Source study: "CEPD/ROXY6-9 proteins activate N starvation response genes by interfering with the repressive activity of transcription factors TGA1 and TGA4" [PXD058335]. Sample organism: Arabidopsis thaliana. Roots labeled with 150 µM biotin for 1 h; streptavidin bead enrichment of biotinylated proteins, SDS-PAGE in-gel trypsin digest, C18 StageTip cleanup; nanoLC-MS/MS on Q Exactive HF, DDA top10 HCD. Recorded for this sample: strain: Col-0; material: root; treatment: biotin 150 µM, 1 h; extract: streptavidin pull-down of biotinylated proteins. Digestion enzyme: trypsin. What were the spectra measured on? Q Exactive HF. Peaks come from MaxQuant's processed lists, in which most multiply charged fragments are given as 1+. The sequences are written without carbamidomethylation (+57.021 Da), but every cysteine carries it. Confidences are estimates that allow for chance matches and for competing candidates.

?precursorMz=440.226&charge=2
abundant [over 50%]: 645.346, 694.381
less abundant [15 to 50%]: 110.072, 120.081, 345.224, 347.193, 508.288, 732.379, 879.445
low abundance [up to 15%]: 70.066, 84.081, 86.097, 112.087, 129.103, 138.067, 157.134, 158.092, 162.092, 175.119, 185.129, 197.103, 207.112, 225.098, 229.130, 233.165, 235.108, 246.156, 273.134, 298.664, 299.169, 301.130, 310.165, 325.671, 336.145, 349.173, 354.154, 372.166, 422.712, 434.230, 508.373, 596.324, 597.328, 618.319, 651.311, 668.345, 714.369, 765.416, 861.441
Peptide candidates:
1. FSHYVAR 99%
Modified residues: none
Elemental formula: C41H58N12O10
Intensity explained: 66%
Bonds covered: 6 of 6
Stretches of unproven order: none
Marked peaks:
175.119 y1
246.156 y2
345.224 y3
508.288 y4
645.346 y5
732.379 y6
235.108 b2
372.166 b3
158.092 y1-NH3
229.130 y2-NH3
714.369 y6-H2O
354.154 b3-H2O
207.112 a2
879.445 p
197.103 int SH-CO
225.098 int SH
273.134 int HY-CO
301.130 int HY
110.072 immonium H
112.087 immonium R-NH3
120.081 immonium F